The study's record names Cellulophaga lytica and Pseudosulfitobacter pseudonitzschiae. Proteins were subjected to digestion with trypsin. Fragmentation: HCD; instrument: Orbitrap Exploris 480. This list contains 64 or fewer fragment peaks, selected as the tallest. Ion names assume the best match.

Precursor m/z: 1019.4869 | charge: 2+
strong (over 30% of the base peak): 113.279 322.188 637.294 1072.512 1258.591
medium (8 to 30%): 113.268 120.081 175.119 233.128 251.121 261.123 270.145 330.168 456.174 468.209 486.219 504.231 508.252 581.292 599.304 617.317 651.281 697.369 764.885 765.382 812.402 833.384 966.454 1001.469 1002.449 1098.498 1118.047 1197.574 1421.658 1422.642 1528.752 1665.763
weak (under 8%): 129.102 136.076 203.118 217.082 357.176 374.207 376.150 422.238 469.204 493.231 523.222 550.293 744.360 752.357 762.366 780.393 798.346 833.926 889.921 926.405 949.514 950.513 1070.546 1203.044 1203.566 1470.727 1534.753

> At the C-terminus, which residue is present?
Lysine, symbol K.

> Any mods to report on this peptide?
No, none.

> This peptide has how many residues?
It has 16 residues.

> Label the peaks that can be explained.
ion	m/z
y8	1072.512
y9	1258.591
y10	1421.658
b5-H2O	486.219
y5	697.369
b6-H2O	599.304
internal SEL	330.168
b3-H2O	270.145
b8	966.454
imm. F	120.081
b6	617.317
internal PYDFQ	651.281
y6	812.402
b5	504.231
imm. Y	136.076
b7-H2O	762.366
internal PYDFQF	798.346
y1-H2O	129.102
y3	422.238
b7	780.393
y4	550.293
internal PYD	376.150
b4-H2O	357.176
y11	1534.753
internal PYDF	523.222
internal SELY	493.231

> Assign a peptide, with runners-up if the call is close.
STVSELYWPYDFQFQK [99%]

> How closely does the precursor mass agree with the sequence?
The error is +3.6 ppm, given a calculated m/z of 1019.4833.

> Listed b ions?
b5, b6, b7 and b8.

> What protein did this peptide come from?
Aldose 1-epimerase (Celly_2206, F0RFQ2, Cellulophaga lytica), residues 109 to 124.